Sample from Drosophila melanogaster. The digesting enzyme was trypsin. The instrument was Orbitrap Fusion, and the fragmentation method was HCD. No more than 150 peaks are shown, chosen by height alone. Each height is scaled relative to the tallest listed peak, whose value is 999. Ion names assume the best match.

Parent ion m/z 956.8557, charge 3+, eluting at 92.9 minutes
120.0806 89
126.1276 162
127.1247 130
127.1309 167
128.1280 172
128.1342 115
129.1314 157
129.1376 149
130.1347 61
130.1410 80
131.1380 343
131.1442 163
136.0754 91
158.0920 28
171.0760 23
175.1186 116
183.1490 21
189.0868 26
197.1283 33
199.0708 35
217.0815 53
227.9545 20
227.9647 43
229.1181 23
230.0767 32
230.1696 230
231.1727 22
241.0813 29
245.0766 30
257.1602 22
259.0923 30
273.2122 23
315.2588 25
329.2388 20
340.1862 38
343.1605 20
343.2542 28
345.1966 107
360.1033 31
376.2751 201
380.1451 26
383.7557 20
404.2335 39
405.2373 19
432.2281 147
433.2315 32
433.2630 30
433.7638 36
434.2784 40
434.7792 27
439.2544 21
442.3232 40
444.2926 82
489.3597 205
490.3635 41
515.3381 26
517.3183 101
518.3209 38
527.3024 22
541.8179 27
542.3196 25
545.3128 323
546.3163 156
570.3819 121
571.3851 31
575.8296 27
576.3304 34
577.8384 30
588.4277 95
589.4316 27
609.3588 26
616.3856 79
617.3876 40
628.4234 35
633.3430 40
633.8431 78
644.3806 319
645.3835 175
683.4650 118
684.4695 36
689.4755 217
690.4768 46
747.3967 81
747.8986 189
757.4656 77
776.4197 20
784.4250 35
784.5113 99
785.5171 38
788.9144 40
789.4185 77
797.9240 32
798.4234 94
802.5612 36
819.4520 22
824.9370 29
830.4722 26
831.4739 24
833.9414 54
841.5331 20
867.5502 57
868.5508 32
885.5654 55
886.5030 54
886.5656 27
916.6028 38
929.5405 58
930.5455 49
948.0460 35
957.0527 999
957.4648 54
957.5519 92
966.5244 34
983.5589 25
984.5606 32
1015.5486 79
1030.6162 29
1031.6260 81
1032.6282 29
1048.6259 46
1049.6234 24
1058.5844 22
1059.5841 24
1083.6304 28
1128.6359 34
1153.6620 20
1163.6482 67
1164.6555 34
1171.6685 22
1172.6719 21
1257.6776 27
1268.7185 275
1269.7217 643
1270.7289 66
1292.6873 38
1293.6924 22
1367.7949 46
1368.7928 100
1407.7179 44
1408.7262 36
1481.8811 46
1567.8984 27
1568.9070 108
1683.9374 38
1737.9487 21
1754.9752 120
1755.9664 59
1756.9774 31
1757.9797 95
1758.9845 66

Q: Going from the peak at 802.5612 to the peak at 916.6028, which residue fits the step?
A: The difference is 114.0416, which corresponds to asparagine (N), residue mass 114.0429.

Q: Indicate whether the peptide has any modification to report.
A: Yes, the peptide is modified: a TMT 6/10/11-plex tag on the N-terminus and a TMT 6/10/11-plex tag on K21.

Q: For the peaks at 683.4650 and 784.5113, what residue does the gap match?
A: For a gap of 101.0463, the match is threonine (T), with residue mass 101.0477.

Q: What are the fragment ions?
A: 376.2751: y1 +K[+229.1629], 489.3597: y2 +L, 588.4277: y3 +V, 689.4755: y4 +T, 802.5612: y5 +L, 916.6028: y6 +N, 1031.6260: y7 +D, 329.2388: b1 +[+229.1629]-V, 442.3232: b2 +L, 570.3819: b3 +Q, 683.4650: b4 +L, 784.5113: b5 +T, 885.5654: b6 +T, 1048.6259: b7 +Y, 1163.6482: b8 +D, 1292.6873: b9 +E, 1407.7179: b10 +D, 867.5502: b6-H2O, 1030.6162: b7-H2O, 343.1605: internal LDN, 360.1033: internal DED, 380.1451: internal TYD, 136.0754: Y immonium, 230.1696: tag ion, 126.1276: tag reporter, 127.1247: tag reporter, 127.1309: tag reporter, 128.1280: tag reporter, 128.1342: tag reporter, 129.1314: tag reporter, 129.1376: tag reporter, 130.1347: tag reporter, 130.1410: tag reporter, 131.1380: tag reporter, 131.1442: tag reporter, 231.1727: tag ion iso1, 490.3635: y2 iso1, 571.3851: b3 iso1, 589.4316: y3 iso1, 684.4695: b4 iso1, 690.4768: y4 iso1, 785.5171: b5 iso1, 868.5508: b6-H2O iso1, 886.5656: b6 iso1, 1032.6282: y7 iso1, 1049.6234: b7 iso1, 1164.6555: b8 iso1, 1293.6924: b9 iso1, 1408.7262: b10 iso1

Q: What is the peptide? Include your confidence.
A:
1) [+229.1629]-VLQLTTYDEDTSELDNLTVLK[+229.1629] (confident, 99%)

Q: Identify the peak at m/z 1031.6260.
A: m/z 1031.6260 = y7; the last 7 residues (DNLTVLK), charge 1+.